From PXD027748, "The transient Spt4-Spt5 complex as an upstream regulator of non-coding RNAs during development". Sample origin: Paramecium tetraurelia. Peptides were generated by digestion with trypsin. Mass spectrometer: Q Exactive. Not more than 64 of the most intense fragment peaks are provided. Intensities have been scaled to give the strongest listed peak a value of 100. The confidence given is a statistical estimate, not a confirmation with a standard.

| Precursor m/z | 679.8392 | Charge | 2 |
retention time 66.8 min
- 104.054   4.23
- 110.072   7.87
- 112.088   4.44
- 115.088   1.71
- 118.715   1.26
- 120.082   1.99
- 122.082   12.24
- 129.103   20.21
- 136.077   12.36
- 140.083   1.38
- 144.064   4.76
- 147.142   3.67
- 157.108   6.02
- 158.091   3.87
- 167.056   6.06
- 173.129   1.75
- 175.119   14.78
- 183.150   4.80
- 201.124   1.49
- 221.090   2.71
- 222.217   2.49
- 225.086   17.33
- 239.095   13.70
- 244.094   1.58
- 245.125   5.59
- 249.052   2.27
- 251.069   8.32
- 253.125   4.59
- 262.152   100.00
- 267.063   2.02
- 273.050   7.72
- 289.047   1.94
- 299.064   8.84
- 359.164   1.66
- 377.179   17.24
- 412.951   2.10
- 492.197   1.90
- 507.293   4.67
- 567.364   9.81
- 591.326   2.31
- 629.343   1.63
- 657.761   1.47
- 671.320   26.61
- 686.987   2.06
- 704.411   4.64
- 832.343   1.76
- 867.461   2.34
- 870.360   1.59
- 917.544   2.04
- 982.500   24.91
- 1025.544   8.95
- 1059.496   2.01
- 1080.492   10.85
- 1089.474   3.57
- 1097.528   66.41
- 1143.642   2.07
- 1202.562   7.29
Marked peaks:
* 175.119 = y1+
* 262.152 = y2+
* 377.179 = y3+
* 1202.562 = y10+
* 591.326 = b5+
* 704.411 = b6+
* 982.500 = b8+
* 1097.528 = b9+
* 157.108 = y1-H2O+
* 158.091 = y1-NH3+
* 245.125 = y2-NH3+
* 359.164 = y3-H2O+
* 1080.492 = b9-NH3+
* 671.320 = precursor-NH3++
* 173.129 = int(IS-CO)
* 201.124 = int(IS)
* 112.088 = imm(R-NH3)
* 120.082 = imm(F)
* 136.077 = imm(Y)
Suggested sequence: RISSFLYDDSR
ID confidence: confident
PTMs: none | Precursor mass error: +0.9 ppm | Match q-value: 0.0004 | Measured neutral mass: 1357.664 Da | Residues the ladder does not order: I2-F5, Y7-D8